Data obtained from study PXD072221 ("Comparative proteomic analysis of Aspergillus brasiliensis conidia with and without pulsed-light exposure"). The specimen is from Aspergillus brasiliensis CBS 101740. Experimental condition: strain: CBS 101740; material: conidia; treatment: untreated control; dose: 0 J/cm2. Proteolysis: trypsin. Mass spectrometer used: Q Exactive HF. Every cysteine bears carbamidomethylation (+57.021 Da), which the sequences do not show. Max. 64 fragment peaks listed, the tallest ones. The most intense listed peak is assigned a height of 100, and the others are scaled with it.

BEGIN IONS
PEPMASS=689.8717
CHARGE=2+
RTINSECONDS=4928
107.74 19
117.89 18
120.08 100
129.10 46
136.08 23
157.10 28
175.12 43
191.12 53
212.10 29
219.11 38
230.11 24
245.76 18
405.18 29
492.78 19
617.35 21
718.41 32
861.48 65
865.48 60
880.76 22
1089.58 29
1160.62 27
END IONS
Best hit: AFADIFESPILR
Probability correct: 90%
Monoisotopic mass: 1377.7293 Da; Intensity explained: 48%; Bond coverage: 4 of 11; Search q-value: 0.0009; Source protein: Uncharacterized protein (ASPBRDRAFT_45693, A0A1L9UCH7)
Assignments: {"imm(F)": 120.08, "y7": 861.48, "a2": 191.12, "y1": 175.12, "b2": 219.11, "b4": 405.18, "y10": 1160.62}